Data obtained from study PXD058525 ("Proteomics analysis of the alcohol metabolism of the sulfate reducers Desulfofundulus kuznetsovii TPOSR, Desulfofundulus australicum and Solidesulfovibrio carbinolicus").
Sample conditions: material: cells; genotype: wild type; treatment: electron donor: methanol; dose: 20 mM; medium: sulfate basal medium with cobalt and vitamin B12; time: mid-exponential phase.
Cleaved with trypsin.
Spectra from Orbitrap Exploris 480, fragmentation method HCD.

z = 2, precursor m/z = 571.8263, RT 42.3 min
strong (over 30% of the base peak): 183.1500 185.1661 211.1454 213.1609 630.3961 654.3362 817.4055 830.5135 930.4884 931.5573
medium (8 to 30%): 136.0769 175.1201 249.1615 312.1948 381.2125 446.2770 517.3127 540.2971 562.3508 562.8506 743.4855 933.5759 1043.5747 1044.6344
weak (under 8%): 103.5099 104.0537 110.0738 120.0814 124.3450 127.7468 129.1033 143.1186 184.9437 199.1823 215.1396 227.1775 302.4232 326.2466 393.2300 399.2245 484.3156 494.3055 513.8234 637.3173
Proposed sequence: VLLYNFFAR (0.99)
Mods: none
Formula: C57H83N13O12
Calculated mass: 1141.6284 Da
Precursor mass error: +8.4 ppm
Share of listed intensity explained: 45%
Cleavages seen: 7 of 8
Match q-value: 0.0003
Protein match: Gamma-glutamylcyclotransferase family protein (C3Y92_15370, A0A4P6HPB7)
Residues: 2-10
Precursor neutral mass: 1141.638 Da
Order not fixed by the main ion series: F7-A8
Peak identities:
immonium F 120.0814
immonium Y 136.0769
y1 175.1201
a2 185.1661
internal LL-CO 199.1823
b2 213.1609
internal LL 227.1775
b3 326.2466
y3 393.2300
y4 540.2971
y5-NH3 637.3173
y5 654.3362
y6 817.4055
y7 930.4884
y8 1043.5747